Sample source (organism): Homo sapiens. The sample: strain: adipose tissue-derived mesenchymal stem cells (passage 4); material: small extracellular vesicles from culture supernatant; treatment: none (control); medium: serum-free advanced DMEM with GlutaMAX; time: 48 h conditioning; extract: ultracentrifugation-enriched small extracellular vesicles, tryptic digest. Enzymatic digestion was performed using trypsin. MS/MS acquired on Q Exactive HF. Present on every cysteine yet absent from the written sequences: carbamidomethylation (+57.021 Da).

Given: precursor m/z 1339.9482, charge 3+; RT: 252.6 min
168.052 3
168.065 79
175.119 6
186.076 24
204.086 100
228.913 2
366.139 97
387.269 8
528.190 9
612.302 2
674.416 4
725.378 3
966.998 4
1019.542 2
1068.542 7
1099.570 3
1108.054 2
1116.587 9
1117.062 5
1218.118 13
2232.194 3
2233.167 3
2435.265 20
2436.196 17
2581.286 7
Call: LDAPTNLQFVNETDSTVLVR plus an N-glycan near 1785 Da; its composition is open, taking the precursor as the M+1 isotope peak (confidence 0.90)
Measured neutral mass: 4016.823 Da
Fragment ions:
175.119 → y1
387.269 → y3
674.416 → y6
1019.542 → y9
966.998 → y17^2
612.302 → b6
725.378 → b7
1099.570 → b10
168.065 → ox HexNAc-2H2O
186.076 → ox HexNAc-H2O
204.086 → ox HexNAc
366.139 → ox HexHexNAc
528.190 → ox Hex2HexNAc
1116.587 → Y0^2
1218.118 → Y1^2